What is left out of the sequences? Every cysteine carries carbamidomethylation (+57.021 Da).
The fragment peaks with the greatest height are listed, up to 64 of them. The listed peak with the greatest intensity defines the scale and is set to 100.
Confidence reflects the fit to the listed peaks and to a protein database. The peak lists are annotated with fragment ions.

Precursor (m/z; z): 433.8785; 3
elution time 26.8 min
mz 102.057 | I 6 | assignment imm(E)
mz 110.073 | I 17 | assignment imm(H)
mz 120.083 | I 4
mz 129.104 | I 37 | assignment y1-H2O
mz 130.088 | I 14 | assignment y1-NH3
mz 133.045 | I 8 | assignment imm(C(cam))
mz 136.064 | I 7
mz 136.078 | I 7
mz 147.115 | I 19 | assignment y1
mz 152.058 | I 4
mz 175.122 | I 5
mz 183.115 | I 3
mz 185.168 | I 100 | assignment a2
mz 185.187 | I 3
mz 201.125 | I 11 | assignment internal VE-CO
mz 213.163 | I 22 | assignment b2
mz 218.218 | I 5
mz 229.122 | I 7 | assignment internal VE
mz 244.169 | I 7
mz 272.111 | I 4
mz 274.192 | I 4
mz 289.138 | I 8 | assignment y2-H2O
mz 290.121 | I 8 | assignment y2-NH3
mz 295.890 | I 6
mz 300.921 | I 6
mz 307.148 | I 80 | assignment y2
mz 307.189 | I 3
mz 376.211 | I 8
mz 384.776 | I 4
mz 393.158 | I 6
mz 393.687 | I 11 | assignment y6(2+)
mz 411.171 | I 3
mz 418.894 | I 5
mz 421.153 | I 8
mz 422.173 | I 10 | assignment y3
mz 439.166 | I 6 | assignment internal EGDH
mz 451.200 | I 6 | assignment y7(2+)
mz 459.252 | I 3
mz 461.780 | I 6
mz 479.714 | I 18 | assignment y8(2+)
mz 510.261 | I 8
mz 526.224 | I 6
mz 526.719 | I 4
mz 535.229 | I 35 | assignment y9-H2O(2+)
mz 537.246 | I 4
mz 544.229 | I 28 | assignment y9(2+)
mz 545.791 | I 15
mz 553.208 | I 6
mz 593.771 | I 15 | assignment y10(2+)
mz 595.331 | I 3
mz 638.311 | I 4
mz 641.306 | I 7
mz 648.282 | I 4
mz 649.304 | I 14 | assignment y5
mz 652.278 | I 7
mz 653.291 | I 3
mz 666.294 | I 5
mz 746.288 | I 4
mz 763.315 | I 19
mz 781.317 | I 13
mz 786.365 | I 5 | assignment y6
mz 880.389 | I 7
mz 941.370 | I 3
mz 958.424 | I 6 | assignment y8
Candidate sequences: {"LVEGDHNIDCK": "99%"}
PTMs: only the fixed ones
Mass error: +16.3 ppm
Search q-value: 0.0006
Organism: Brochothrix thermosphacta
Precursor neutral mass: 1298.614 Da

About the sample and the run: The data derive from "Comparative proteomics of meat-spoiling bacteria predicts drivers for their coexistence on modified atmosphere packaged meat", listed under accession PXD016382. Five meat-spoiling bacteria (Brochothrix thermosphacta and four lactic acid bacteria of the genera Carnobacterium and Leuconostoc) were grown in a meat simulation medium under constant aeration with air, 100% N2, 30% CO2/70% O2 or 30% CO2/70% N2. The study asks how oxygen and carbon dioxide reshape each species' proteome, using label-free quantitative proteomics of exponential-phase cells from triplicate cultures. The digest was prepared with trypsin. Acquired on Q Exactive HF-X with HCD.